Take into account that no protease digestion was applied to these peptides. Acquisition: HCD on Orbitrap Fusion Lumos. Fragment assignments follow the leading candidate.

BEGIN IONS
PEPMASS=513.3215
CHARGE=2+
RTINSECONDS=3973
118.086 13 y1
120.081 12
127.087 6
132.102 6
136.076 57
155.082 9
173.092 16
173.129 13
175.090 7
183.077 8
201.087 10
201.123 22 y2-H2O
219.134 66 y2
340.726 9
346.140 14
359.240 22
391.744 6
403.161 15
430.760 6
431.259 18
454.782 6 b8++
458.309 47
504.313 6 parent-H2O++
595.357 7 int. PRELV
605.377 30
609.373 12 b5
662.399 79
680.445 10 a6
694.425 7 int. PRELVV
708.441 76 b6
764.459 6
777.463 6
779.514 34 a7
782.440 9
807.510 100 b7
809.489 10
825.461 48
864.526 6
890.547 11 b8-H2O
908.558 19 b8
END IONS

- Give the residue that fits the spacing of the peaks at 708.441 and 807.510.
  The step is 99.069; valine (V) has residue mass 99.068 and matches it.

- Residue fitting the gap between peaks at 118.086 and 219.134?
  A residue mass of 101.048, that of threonine (T), matches the observed gap of 101.048.

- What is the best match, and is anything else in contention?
  LPRELVVTV
ID confidence: almost certain, 99%
Probable co-eluting peptide: EAYGFVARI (2+), giving y1 132.102, b2 201.087, y3 359.240, y4 458.309, y5 605.377, y6 662.399, y7 825.461